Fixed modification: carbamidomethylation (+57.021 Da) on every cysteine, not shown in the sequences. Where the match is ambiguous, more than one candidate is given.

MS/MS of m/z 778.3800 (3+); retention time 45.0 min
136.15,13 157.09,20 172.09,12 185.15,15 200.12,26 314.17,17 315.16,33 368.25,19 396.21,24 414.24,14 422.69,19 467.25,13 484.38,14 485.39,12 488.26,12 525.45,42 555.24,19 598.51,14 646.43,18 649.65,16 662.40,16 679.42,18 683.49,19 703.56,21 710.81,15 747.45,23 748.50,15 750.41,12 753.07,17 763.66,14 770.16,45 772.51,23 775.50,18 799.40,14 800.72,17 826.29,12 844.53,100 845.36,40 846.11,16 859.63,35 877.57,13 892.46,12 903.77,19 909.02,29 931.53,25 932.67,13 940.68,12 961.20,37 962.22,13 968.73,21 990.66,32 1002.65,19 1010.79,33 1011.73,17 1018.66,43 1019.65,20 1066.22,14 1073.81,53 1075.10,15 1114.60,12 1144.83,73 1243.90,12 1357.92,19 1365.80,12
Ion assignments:
ion	m/z
y8	844.53
y10	1018.66
y8 13C	845.36
y17-H2O++	859.63
a3	315.16
y9	931.53
b4-H2O	396.21
y7	747.45
prec-H2O+++	772.51
y10 13C	1019.65
y13++	683.49
y6	646.43
b4	414.24
b6	598.51
immonium Y	136.15
y9 13C	932.67
y4	488.26
b3++	172.09
y13	1365.80
Proposed peptides:
* VDKAPSPSDAPSYSSPTSAIAER (0.90)
Modifications: none
Elemental formula: C99H157N27O38
Calculated mass: 2332.1183 Da
Precursor error: -0.0 ppm
Intensity explained: 34%
Backbone bonds with an ion: 10 of 22
Source protein: Cupin domain-containing protein (TGME49_213040, S8F8V9)
Location: 1192-1214
Taxon: Toxoplasma gondii
Order taken from the database: V1-K3, P5-S6, P7-A10, P11-Y13, S18-A19, I20-R23

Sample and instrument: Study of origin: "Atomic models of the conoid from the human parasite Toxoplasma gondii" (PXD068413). The sample comes from Toxoplasma gondii. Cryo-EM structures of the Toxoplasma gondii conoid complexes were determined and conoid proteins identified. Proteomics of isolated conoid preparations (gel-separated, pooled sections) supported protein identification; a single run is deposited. The proteins underwent trypsin digestion. Mass spectrometer used: Orbitrap Eclipse. Fragments were measured at unit resolution, so match them within 0.5 m/z.